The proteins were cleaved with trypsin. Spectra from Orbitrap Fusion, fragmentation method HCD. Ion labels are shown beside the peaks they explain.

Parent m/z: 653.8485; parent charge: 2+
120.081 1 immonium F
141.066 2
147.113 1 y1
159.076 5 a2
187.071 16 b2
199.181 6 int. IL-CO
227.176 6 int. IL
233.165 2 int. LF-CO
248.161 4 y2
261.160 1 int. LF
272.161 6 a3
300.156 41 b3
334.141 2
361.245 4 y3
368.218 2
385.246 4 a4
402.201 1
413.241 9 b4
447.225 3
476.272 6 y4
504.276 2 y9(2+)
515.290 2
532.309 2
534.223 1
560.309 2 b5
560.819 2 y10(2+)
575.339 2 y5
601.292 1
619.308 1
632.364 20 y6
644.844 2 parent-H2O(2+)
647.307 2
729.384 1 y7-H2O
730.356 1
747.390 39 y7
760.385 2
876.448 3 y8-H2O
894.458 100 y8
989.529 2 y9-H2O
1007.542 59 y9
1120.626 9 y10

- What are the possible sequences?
  GEILFDGVDLTK
Confidence: 99%
Runners-up: -

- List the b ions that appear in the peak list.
  b2, b3, b4 and b5.